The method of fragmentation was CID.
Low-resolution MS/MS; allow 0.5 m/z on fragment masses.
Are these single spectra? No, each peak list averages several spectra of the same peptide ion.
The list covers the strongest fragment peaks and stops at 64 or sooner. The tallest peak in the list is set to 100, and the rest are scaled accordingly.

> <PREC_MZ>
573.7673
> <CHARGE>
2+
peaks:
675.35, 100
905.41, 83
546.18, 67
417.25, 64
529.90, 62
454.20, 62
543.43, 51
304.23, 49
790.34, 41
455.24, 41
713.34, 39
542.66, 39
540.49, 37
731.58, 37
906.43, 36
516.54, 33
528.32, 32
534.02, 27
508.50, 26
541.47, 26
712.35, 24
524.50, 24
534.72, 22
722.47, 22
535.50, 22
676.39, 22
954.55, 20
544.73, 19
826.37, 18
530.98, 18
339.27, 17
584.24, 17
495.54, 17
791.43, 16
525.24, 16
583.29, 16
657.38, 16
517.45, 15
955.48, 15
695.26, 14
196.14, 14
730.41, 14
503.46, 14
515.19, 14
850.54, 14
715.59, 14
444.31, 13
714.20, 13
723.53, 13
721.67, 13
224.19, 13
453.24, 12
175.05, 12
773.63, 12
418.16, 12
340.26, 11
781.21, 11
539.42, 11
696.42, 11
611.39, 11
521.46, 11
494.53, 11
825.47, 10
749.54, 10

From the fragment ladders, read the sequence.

For precursor m/z 573.7673 and charge 2+: neutral mass 1145.520 Da.

y ladder as read from the C-terminus, with water plus a proton (19.018) as the base:
y1 175.05: +156.03 = R
y2 304.23: +129.18 = E
y3 417.25: +113.02 = L/I
y4 546.18: +128.93 = E
y5 675.35: +129.17 = E
y6 790.34: +114.99 = D
y7 905.41: +115.07 = D
The gap from the last y ion to the whole peptide (MH+) is 241.12, which corresponds to a gap (could be K/Q + L/I, in either order)

These singly charged ions give only part of the sequence: {241.12}DDEELER. Any L could be I.

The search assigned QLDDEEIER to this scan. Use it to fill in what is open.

241.12 Da is QL, whose residues add up to 241.143.
Calculated mass 1145.520 Da; observed 1145.520 Da.

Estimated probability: 99%
Ions assigned:
175.05	y1+
224.19	b2-H2O+
304.23	y2+
339.27	b3-H2O+
417.25	y3+
418.16	y3+ 13C
453.24	y7++
454.20	b4-H2O+
546.18	y4+
583.29	b5-H2O+
584.24	b5-NH3+
657.38	y5-H2O+
675.35	y5+
676.39	y5+ 13C
712.35	b6-H2O+
730.41	b6+
790.34	y6+
791.43	y6+ 13C
825.47	b7-H2O+
826.37	b7-NH3+
905.41	y7+
906.43	y7+ 13C